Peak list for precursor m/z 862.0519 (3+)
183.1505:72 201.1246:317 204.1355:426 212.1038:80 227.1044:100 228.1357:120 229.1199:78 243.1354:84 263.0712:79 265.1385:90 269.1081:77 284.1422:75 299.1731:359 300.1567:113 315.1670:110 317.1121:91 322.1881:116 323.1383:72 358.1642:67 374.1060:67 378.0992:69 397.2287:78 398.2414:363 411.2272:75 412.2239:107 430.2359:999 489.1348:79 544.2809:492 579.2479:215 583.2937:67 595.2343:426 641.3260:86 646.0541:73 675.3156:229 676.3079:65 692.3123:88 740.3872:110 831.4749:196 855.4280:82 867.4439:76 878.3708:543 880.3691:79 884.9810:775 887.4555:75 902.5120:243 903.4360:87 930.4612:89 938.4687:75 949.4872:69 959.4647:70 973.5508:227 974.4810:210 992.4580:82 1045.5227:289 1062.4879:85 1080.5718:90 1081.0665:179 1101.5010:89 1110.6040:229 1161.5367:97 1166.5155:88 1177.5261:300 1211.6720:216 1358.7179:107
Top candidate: HM[Oxidation]YFPWLADIEDM[Oxidation]DIMNPEGK
Confidence: good
Calculated monoisotopic mass: 2583.1120 Da; Cleavages seen: 9 of 20; Protein: Putative vitellogenin-1 (A0A4D5RFE2); Observed mass: 2583.134 Da
What each peak is:
183.1505:72[unknown] 201.1246:317[unknown] 204.1355:426[y2+] 212.1038:80[unknown] 227.1044:100[unknown] 228.1357:120[unknown] 229.1199:78[unknown] 243.1354:84[unknown] 263.0712:79[unknown] 265.1385:90[unknown] 269.1081:77[unknown] 284.1422:75[unknown] 299.1731:359[unknown] 300.1567:113[LAD internal] 315.1670:110[y3-H2O+] 317.1121:91[unknown] 322.1881:116[unknown] 323.1383:72[unknown] 358.1642:67[DIE internal] 374.1060:67[unknown] 378.0992:69[DM[Oxidation]D internal] 397.2287:78[PWL internal] 398.2414:363[unknown] 411.2272:75[unknown] 412.2239:107[y4-H2O+] 430.2359:999[y4+] 489.1348:79[unknown] 544.2809:492[y5+] 579.2479:215[unknown] 583.2937:67[PWLAD internal] 595.2343:426[b4+] 641.3260:86[unknown] 646.0541:73[unknown] 675.3156:229[y6+] 676.3079:65[unknown] 692.3123:88[unknown] 740.3872:110[unknown] 831.4749:196[unknown] 855.4280:82[unknown] 867.4439:76[unknown] 878.3708:543[b6+] 880.3691:79[unknown] 884.9810:775[unknown] 887.4555:75[unknown] 902.5120:243[unknown] 903.4360:87[y8+] 930.4612:89[unknown] 938.4687:75[unknown] 949.4872:69[unknown] 959.4647:70[unknown] 973.5508:227[unknown] 974.4810:210[unknown] 992.4580:82[unknown] 1045.5227:289[unknown] 1062.4879:85[b8+] 1080.5718:90[unknown] 1081.0665:179[unknown] 1101.5010:89[y10-CH4SO+] 1110.6040:229[unknown] 1161.5367:97[unknown] 1166.5155:88[unknown] 1177.5261:300[b9+] 1211.6720:216[unknown] 1358.7179:107[unknown]

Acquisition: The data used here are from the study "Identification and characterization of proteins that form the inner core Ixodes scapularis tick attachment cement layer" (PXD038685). Species listed for the study: Ixodes scapularis and Oryctolagus cuniculus. Sample conditions: extract: urea protein extract, trypsin digest. Proteins were cut into peptides with trypsin. The instrument used was Q Exactive HF.